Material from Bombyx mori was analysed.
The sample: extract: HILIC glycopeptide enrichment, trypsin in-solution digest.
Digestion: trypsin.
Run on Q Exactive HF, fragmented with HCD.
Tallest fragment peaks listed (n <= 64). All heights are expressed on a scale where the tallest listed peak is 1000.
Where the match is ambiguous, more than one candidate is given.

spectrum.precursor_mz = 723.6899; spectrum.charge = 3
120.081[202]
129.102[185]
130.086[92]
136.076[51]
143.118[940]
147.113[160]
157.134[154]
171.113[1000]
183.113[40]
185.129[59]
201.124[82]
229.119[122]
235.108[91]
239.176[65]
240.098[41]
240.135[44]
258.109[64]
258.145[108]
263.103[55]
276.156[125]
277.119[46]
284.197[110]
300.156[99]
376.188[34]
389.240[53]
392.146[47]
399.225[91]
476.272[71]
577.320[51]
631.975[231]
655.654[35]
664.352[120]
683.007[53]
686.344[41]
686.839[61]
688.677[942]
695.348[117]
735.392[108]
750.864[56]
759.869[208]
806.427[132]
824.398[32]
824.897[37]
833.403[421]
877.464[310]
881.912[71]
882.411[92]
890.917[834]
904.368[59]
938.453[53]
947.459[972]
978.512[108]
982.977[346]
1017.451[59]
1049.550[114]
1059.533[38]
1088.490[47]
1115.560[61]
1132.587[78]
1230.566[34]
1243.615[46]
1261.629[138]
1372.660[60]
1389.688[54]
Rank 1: VALDFEQEMQTAAASTSLEK (99%)
Modifications: none
Chemical formula: C92H149N23O35S
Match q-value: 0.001
From protein: Actin, muscle-type A2 (P07837)
Species: Bombyx mori
Neutral mass: 2168.048 Da
Order taken from the database: V1-A2, F5-Q10
Peaks accounted for: y1 = 147.113 | y2 = 276.156 | y3 = 389.240 | y4 = 476.272 | y5 = 577.320 | y6 = 664.352 | y7 = 735.392 | y8 = 806.427 | y9 = 877.464 | y10 = 978.512 | b2 = 171.113 | b3 = 284.197 | b4 = 399.225 | y1-H2O = 129.102 | y1-NH3 = 130.086 | y2-H2O = 258.145 | a2 = 143.118 | int ALD = 300.156 | int LDF = 376.188 | int DFE = 392.146 | F immonium = 120.081